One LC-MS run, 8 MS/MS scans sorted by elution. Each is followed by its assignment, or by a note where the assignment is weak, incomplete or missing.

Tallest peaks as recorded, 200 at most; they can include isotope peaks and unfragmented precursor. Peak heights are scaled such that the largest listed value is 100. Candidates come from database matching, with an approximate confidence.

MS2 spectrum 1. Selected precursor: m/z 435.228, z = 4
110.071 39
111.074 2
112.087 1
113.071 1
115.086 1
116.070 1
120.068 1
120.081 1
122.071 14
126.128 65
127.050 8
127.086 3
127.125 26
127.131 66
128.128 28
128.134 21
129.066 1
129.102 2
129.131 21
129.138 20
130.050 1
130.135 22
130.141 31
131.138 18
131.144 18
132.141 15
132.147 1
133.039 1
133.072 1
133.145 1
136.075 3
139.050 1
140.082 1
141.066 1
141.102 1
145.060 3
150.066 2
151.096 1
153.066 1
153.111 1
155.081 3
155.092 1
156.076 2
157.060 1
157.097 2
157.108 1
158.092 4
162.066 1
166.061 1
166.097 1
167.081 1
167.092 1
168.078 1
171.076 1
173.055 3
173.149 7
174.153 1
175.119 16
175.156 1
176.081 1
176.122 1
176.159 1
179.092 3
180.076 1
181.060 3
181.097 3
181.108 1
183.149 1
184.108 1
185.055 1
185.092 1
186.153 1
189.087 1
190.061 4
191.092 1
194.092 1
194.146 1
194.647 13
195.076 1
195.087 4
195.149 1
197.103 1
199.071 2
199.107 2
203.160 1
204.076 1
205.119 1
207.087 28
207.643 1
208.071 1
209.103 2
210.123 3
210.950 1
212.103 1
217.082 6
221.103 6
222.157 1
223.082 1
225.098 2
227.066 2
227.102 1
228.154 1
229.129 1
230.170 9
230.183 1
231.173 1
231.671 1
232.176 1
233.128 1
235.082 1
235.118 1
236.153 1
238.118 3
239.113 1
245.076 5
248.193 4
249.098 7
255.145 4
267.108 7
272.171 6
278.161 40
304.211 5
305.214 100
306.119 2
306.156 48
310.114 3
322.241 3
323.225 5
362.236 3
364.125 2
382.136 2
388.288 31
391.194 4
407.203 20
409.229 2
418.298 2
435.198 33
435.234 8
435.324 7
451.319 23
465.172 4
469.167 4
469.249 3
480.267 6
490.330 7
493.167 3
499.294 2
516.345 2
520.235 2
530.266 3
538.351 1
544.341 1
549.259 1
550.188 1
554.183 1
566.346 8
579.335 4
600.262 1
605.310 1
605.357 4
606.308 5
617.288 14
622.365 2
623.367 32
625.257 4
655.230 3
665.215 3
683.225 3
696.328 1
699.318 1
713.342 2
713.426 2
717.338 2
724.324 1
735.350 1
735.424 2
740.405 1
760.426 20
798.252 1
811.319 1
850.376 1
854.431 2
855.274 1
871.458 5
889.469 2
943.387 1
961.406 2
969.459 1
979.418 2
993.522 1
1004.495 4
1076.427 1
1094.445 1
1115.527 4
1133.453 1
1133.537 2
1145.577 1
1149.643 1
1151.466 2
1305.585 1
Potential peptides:
1. K[+304.2071]GDEDEHGDK[+304.2071], favoured, 80%
2. [+304.2071]-KGDEDEHGDK[+304.2071], outside chance, 20%
The doubt is over which residue is modified.
Marked peaks for the first candidate: 451.319: y1, 566.346: y2, 623.367: y3, 760.426: y4, 889.469: y5, 1004.495: y6, 1133.537: y7, 1305.585: y9, 490.330: b2, 605.357: b3, 1115.527: b7, 871.458: y5-H2O, 549.259: b7-H2O^2, 310.114: internal HGD, 364.125: internal DEH-H2O, 382.136: internal DEH, 110.071: immonium H, 305.214: whole tag, 126.128: reporter ion, 127.125: reporter ion, 127.131: reporter ion, 128.128: reporter ion, 128.134: reporter ion, 129.131: reporter ion, 129.138: reporter ion, 130.135: reporter ion, 130.141: reporter ion, 131.138: reporter ion, 131.144: reporter ion, 132.141: reporter ion, 132.147: reporter ion, 133.145: reporter ion, 111.074: immonium H+i

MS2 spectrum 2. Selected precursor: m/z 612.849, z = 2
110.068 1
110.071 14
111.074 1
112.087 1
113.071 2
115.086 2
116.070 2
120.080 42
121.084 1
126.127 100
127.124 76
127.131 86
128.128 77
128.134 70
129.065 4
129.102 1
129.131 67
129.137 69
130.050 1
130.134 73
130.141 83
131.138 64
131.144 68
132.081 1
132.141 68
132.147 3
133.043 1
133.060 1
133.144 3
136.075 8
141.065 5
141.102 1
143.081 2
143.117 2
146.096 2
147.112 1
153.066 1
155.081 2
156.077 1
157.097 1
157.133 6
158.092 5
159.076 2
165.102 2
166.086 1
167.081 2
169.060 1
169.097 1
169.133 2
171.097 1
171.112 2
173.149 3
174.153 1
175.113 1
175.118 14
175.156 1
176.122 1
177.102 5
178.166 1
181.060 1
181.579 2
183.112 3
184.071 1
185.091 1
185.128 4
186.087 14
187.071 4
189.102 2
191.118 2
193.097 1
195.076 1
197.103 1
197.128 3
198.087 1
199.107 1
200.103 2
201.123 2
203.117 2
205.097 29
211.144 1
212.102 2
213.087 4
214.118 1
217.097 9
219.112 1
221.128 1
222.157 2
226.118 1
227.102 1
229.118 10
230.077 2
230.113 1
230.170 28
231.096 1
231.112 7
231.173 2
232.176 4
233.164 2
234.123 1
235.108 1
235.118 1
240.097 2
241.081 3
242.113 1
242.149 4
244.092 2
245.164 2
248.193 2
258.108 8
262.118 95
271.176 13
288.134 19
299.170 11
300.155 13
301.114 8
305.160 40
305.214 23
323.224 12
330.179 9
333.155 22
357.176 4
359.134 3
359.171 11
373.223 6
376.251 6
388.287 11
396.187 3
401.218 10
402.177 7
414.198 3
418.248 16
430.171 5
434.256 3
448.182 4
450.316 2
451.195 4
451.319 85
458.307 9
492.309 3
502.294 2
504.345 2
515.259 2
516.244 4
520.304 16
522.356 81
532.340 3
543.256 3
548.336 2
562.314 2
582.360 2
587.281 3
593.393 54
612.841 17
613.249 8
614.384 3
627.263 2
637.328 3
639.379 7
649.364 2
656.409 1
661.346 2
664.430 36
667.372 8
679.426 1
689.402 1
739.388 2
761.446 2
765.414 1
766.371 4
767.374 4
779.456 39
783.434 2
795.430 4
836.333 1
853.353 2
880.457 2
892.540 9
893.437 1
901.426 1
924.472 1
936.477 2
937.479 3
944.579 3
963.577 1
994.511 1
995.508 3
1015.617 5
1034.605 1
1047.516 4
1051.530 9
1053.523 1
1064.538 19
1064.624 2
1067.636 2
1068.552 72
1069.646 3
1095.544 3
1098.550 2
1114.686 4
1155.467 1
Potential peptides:
1. FGGALDAAAK[+304.2071], secure, 99%
Chemical formula: C49[13C]7H90N12[15N]2O16; Intensity explained: 72%
Marked peaks: 451.319: y1, 522.356: y2, 593.393: y3, 664.430: y4, 779.456: y5, 892.540: y6, 963.577: y7, 205.097: b2, 262.118: b3, 333.155: b4, 504.345: y2-H2O, 761.446: y5-H2O, 502.294: y8-NH3^2, 543.256: b6-H2O, 177.102: a2, 234.123: a3, 305.160: a4, 115.086: internal AA-CO, 129.065: internal GA, 143.081: internal AA, 157.133: internal AL-CO, 159.076: internal DA-CO, 185.128: internal AL, 186.087: internal GGA, 187.071: internal DA, 201.123: internal LD-CO, 214.118: internal AAA, 229.118: internal LD, 242.149: internal GAL, 258.108: internal DAA, 299.170: internal GGAL, 300.155: internal ALD, 357.176: internal GALD, 120.080: immonium F, 305.214: whole tag, 126.127: reporter ion, 127.124: reporter ion, 127.131: reporter ion, 128.128: reporter ion, 128.134: reporter ion, 129.131: reporter ion, 129.137: reporter ion, 130.134: reporter ion, 130.141: reporter ion, 131.138: reporter ion, 131.144: reporter ion, 132.141: reporter ion, 132.147: reporter ion, 133.144: reporter ion, 121.084: immonium F+i

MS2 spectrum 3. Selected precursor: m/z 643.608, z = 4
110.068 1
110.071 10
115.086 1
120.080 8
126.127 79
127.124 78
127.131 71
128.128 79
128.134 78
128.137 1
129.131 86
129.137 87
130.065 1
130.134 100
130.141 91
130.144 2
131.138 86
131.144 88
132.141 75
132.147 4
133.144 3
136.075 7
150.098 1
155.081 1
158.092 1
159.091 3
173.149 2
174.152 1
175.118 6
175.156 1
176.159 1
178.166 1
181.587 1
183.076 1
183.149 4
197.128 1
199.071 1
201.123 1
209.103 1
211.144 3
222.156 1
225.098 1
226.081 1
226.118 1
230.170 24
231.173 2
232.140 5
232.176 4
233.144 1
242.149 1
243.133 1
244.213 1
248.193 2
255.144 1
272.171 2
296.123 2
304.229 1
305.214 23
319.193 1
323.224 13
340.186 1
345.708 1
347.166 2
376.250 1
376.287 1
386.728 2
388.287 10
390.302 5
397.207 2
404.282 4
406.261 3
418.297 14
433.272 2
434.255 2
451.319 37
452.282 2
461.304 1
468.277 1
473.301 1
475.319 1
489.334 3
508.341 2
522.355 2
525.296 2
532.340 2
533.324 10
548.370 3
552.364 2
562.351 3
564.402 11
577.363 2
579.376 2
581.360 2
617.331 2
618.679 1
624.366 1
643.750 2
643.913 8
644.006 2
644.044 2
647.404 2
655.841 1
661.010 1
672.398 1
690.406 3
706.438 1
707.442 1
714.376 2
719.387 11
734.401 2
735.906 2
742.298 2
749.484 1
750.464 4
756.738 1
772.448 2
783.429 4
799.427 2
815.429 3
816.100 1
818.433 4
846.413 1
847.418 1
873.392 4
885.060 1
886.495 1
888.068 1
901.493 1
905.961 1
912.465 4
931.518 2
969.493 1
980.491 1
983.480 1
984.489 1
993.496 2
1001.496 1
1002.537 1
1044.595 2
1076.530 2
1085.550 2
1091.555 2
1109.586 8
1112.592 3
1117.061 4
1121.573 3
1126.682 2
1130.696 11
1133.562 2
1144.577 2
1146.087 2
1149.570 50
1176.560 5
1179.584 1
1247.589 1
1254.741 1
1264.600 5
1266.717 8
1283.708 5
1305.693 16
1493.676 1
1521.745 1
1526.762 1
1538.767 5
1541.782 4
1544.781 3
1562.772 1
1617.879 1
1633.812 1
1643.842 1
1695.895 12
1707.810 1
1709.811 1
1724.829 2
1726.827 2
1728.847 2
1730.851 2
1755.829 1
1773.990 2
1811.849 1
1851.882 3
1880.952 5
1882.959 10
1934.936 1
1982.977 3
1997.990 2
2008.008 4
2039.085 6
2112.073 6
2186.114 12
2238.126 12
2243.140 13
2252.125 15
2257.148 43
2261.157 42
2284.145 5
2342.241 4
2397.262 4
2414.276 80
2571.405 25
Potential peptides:
1. [+304.2071]-IDADK[+304.2071]DGFVTEGELK[+304.2071] plus a sodium ion in place of a proton (+21.982 Da), site not determined, probable, 90%
Marked peaks: 451.319: y1, 564.402: y2, 772.448: y4, 386.728: y4^2, 901.493: y5, 1002.537: y6, 1305.693: y9, 2039.085: y13, 418.297: b1, 533.324: b2, 719.387: b4, 1266.717: b6, 735.906: b8^2, 2008.008: b13, 390.302: a1, 2571.405: precursor, 120.080: immonium F, 305.214: whole tag, 126.127: reporter ion, 127.124: reporter ion, 127.131: reporter ion, 128.128: reporter ion, 128.134: reporter ion, 128.137: reporter ion, 129.131: reporter ion, 129.137: reporter ion, 130.134: reporter ion, 130.141: reporter ion, 130.144: reporter ion, 131.138: reporter ion, 131.144: reporter ion, 132.141: reporter ion, 132.147: reporter ion, 133.144: reporter ion

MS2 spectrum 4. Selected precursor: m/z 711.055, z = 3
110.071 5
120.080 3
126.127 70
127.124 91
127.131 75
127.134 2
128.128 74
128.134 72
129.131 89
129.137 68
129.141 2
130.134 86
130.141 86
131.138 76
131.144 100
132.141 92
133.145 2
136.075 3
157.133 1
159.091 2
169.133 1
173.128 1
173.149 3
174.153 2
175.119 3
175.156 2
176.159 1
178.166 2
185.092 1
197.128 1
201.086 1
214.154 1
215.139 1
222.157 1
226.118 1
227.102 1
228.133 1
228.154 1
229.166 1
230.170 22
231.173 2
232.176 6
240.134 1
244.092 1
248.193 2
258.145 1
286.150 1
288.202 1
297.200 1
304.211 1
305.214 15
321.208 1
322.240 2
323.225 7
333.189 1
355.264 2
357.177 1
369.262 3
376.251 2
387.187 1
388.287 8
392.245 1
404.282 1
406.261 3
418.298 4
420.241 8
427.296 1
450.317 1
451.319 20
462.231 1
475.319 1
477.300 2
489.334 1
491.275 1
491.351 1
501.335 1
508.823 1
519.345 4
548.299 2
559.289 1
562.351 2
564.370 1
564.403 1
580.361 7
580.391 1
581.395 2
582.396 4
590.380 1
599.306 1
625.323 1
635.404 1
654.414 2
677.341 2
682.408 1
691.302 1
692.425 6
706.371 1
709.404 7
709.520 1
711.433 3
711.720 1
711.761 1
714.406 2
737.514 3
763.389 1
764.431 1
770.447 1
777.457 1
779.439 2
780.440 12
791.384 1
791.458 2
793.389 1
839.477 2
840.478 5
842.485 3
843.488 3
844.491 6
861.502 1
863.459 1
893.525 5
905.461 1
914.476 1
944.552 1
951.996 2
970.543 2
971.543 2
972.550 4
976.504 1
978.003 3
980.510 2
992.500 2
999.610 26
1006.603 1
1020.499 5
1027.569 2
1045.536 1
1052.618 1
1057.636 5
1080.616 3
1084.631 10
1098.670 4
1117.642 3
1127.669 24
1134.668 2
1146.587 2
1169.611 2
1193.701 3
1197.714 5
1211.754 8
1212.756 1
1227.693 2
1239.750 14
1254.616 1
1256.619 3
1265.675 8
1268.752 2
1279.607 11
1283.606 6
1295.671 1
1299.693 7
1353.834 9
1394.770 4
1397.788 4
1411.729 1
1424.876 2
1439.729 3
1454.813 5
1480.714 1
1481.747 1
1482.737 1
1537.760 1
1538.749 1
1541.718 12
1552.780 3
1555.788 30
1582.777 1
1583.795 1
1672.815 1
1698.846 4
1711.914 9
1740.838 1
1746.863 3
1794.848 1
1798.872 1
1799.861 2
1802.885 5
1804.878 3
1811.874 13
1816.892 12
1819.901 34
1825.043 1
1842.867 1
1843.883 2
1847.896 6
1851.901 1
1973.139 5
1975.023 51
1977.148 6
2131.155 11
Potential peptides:
1. [+304.2071]-DAGEGGLSLAIEGPSK[+304.2071] plus a sodium ion in place of a proton (+21.982 Da), site not determined, outside chance, 35%
Marked peaks: 451.319: y1, 635.404: y3, 692.425: y4, 1027.569: y7, 1227.693: y9, 1397.788: y11, 1454.813: y12, 1711.914: y15, 420.241: b1, 491.275: b2, 548.299: b3, 677.341: b4, 791.384: b6, 1439.729: b12, 392.245: a1, 763.389: a6, 1411.729: a12, 2131.155: precursor, 305.214: whole tag, 126.127: reporter ion, 127.124: reporter ion, 127.131: reporter ion, 127.134: reporter ion, 128.128: reporter ion, 128.134: reporter ion, 129.131: reporter ion, 129.137: reporter ion, 129.141: reporter ion, 130.134: reporter ion, 130.141: reporter ion, 131.138: reporter ion, 131.144: reporter ion, 132.141: reporter ion, 133.145: reporter ion

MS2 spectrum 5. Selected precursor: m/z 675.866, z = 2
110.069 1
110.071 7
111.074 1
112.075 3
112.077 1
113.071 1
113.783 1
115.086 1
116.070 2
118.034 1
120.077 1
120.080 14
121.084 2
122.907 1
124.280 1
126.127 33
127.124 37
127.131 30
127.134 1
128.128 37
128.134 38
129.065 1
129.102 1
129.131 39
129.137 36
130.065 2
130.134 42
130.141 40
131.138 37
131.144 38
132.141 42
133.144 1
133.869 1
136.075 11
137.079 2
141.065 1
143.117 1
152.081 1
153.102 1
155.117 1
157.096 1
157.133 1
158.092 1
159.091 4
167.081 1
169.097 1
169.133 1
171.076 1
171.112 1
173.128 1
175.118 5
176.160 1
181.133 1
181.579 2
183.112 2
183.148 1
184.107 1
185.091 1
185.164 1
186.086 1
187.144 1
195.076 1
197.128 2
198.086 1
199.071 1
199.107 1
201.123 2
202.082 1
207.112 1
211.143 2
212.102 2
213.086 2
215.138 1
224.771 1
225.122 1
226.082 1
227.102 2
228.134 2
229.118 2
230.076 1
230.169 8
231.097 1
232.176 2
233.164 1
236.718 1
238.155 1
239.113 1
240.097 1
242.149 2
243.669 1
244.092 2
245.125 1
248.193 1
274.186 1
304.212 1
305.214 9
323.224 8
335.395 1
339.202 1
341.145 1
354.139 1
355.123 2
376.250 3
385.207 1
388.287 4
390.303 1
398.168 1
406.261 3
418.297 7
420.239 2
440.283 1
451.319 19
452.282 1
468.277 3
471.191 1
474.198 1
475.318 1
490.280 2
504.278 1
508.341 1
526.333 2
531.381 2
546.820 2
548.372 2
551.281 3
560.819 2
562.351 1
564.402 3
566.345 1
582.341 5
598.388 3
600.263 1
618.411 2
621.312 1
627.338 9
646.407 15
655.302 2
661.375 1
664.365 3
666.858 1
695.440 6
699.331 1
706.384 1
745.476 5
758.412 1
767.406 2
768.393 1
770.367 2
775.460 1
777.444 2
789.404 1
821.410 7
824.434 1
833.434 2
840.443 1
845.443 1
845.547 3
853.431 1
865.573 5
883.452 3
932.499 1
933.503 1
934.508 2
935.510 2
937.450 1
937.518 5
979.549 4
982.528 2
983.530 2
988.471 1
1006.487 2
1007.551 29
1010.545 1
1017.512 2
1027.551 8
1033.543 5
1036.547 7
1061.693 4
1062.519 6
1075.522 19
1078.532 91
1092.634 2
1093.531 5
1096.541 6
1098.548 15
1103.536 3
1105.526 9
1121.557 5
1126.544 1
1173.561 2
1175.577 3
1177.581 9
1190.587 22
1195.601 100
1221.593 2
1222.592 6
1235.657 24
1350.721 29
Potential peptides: unknown

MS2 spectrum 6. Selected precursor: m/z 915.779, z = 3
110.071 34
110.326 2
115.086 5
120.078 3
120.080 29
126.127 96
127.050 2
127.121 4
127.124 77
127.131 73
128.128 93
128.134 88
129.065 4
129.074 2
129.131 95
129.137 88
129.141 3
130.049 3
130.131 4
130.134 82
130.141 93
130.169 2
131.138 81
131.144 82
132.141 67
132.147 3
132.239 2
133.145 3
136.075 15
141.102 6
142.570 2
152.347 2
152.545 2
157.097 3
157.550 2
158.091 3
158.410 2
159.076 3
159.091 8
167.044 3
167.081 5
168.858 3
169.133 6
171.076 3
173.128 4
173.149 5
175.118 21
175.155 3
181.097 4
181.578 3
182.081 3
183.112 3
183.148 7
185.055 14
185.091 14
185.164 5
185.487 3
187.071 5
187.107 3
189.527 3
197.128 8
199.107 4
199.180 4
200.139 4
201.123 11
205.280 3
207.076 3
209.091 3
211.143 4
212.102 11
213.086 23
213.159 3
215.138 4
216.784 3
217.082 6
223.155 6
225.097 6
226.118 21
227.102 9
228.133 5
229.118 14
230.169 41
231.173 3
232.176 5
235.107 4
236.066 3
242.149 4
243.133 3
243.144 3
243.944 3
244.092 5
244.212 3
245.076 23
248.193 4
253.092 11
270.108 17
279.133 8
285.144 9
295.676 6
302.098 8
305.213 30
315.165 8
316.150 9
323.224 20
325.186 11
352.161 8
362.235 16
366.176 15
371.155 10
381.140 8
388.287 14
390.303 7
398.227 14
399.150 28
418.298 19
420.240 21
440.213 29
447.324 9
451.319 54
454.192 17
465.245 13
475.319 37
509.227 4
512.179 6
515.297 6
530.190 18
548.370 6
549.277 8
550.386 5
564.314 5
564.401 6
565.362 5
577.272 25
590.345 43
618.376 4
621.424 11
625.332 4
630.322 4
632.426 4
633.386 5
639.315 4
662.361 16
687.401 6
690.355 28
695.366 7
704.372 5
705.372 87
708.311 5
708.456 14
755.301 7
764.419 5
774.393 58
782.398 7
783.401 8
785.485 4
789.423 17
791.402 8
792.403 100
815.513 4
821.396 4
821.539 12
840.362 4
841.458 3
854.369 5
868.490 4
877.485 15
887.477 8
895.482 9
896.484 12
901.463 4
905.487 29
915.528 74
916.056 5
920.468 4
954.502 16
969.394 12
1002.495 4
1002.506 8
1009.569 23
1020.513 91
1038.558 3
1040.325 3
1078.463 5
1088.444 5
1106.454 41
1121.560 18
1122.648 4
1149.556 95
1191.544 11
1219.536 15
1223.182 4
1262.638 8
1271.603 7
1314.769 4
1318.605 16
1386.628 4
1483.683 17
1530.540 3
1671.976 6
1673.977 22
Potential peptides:
1. [+304.2071]-GIDDSLDEIPDGEMPQVDHLVF, secure, 99%
Chemical formula: C114[13C]7H186N26[15N]2O42S; Intensity explained: 62%; Cleavage: one end was not made by the enzyme
Marked peaks: 515.297: y4, 630.322: y5, 954.502: y8, 1271.603: y11, 1386.628: y12, 1483.683: y13, 362.235: b1, 475.319: b2, 590.345: b3, 705.372: b4, 792.403: b5, 905.487: b6, 1020.513: b7, 1149.556: b8, 1262.638: b9, 774.393: b5-H2O, 887.477: b6-H2O, 1002.506: b7-H2O, 447.324: a2, 1121.560: a8, 270.108: internal PDG, 302.098: internal DGE, 316.150: internal DSL, 325.186: internal PQV, 352.161: internal VDH, 366.176: internal DHL, 399.150: internal PDGE, 440.213: internal PQVD, 465.245: internal VDHL, 530.190: internal PDGEM, 577.272: internal PQVDH, 690.355: internal PQVDHL, 110.071: immonium H, 120.080: immonium F, 305.213: whole tag, 126.127: reporter ion, 127.121: reporter ion, 127.124: reporter ion, 127.131: reporter ion, 128.128: reporter ion, 128.134: reporter ion, 129.131: reporter ion, 129.137: reporter ion, 129.141: reporter ion, 130.131: reporter ion, 130.134: reporter ion, 130.141: reporter ion, 131.138: reporter ion, 131.144: reporter ion, 132.141: reporter ion, 132.147: reporter ion, 133.145: reporter ion

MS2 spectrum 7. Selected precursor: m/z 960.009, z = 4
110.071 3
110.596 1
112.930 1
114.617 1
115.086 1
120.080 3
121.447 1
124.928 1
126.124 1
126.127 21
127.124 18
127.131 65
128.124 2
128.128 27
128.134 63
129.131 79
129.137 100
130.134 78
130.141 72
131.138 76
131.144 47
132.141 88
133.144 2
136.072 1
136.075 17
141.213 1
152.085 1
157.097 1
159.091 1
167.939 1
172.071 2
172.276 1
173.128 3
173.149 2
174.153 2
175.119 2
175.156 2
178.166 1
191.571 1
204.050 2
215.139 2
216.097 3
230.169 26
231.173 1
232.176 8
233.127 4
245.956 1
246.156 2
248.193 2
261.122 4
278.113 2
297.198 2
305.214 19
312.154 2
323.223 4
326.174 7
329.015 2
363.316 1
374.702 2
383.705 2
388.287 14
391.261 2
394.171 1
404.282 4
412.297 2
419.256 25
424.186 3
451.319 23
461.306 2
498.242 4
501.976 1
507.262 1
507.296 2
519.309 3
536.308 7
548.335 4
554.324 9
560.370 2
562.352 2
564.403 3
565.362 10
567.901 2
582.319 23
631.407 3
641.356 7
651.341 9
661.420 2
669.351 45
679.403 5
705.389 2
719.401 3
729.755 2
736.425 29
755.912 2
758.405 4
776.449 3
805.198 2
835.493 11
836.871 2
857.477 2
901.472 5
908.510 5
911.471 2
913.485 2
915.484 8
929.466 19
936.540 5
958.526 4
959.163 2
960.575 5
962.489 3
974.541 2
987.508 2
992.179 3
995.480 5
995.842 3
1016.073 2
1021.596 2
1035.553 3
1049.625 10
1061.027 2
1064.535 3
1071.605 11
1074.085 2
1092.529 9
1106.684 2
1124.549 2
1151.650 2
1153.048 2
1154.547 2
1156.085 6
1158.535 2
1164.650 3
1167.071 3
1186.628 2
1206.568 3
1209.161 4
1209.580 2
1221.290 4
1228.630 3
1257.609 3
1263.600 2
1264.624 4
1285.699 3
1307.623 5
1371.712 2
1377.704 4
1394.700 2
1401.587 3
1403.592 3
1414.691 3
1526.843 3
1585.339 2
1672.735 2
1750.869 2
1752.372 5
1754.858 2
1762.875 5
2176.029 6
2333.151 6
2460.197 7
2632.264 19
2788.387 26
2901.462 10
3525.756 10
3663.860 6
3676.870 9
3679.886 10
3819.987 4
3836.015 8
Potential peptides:
1. [+304.2071]-NYSPYYNTIDDLK[+304.2071]DQIVDLTVGNNK[+304.2071] with a sodium ion in place of a proton (+21.982 Da); the site is not settled, probable, 90%
Marked peaks: 451.319: y1, 565.362: y2, 679.403: y3, 736.425: y4, 835.493: y5, 936.540: y6, 1049.625: y7, 1164.650: y8, 1151.650: y15^2, 1209.161: y16^2, 419.256: b1, 582.319: b2, 669.351: b3, 929.466: b5, 1092.529: b6, 1206.568: b7, 1307.623: b8, 1672.735: b11, 2333.151: b14, 1167.071: b14^2, 2788.387: b18, 1394.700: b18^2, 2901.462: b19, 548.335: y2-NH3, 719.401: y4-NH3, 651.341: b3-H2O, 391.261: a1, 554.324: a2, 641.356: a3, 901.472: a5, 1064.535: a6, 157.097: internal VG, 172.071: internal GN, 215.139: internal TI, 216.097: internal NT, 233.127: internal PY-CO, 261.122: internal PY, 278.113: internal YN, 424.186: internal PYY, 661.420: internal LK[+304.2071]D, 136.075: immonium Y, 305.214: whole tag, 126.124: reporter ion, 126.127: reporter ion, 127.124: reporter ion, 127.131: reporter ion, 128.124: reporter ion, 128.128: reporter ion, 128.134: reporter ion, 129.131: reporter ion, 129.137: reporter ion, 130.134: reporter ion, 130.141: reporter ion, 131.138: reporter ion, 131.144: reporter ion, 132.141: reporter ion, 133.144: reporter ion

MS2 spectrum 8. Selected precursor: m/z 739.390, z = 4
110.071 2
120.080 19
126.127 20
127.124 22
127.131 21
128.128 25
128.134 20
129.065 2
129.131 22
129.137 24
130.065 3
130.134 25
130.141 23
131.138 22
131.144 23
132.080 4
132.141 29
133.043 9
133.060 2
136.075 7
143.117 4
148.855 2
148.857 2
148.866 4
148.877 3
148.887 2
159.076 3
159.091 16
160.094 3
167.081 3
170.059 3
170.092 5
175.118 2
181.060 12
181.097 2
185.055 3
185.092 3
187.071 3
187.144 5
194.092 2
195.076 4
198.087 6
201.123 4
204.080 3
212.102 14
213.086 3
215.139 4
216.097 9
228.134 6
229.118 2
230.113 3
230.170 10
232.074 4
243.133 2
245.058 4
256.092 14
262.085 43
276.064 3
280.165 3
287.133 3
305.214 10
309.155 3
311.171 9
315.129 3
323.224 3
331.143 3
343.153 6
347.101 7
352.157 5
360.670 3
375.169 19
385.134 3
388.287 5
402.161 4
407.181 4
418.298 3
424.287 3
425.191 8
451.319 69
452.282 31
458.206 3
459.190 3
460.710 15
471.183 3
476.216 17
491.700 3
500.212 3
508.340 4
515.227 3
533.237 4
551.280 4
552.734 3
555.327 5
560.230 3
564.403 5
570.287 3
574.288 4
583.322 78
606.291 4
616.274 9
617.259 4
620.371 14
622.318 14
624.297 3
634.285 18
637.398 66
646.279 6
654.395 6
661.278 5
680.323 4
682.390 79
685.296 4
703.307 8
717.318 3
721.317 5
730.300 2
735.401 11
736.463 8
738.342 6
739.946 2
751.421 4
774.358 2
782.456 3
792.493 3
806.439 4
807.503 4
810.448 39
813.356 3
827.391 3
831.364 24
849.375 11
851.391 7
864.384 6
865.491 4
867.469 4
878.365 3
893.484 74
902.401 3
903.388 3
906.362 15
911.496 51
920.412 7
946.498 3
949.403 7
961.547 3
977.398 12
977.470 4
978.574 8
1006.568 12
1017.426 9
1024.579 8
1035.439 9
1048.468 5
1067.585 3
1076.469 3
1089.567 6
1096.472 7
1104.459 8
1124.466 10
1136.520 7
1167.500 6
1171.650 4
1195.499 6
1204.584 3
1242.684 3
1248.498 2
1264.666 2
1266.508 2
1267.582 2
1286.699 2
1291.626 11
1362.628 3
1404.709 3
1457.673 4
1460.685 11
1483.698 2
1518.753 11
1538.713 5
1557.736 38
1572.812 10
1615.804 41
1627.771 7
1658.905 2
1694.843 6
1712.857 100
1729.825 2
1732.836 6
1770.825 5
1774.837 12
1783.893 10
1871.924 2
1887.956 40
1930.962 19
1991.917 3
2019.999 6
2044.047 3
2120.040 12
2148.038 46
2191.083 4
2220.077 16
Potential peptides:
1. [+304.2071]-FMVQTIFAPPNISDMEAVWK[+304.2071] plus a sodium ion in place of a proton (+21.982 Da), site not determined, probable, 90%
Marked peaks: 451.319: y1, 637.398: y2, 736.463: y3, 807.503: y4, 1089.567: y6, 1204.584: y7, 1291.626: y8, 1404.709: y9, 1518.753: y10, 1615.804: y11, 1712.857: y12, 1783.893: y13, 1930.962: y14, 2044.047: y15, 452.282: b1, 583.322: b2, 682.390: b3, 810.448: b4, 911.496: b5, 1024.579: b6, 1171.650: b7, 1242.684: b8, 2148.038: b16, 620.371: y2-NH3, 1694.843: y12-H2O, 893.484: b5-H2O, 1006.568: b6-H2O, 424.287: a1, 555.327: a2, 654.395: a3, 782.456: a4, 2120.040: a16, 187.144: internal TI-CO, 201.123: internal IS, 212.102: internal PN, 215.139: internal TI, 228.134: internal VQ, 230.113: internal QT, 309.155: internal PPN, 624.297: internal PPNISD, 120.080: immonium F, 159.091: immonium W, 305.214: whole tag, 126.127: reporter ion, 127.124: reporter ion, 127.131: reporter ion, 128.128: reporter ion, 128.134: reporter ion, 129.131: reporter ion, 129.137: reporter ion, 130.134: reporter ion, 130.141: reporter ion, 131.138: reporter ion, 131.144: reporter ion, 132.141: reporter ion, 160.094: immonium W+i

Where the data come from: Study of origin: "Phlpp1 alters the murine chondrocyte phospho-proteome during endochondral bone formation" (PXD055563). The sample analysed here came from Mus musculus. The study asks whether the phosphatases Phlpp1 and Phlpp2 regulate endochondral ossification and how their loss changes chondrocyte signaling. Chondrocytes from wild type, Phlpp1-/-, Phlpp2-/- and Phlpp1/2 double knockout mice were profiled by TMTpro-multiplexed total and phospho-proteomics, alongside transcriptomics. Sample details: material: chondrocytes; extract: total protein (unenriched); fraction: 11. Cleaved with trypsin. The instrument in this experiment was Orbitrap Fusion Lumos.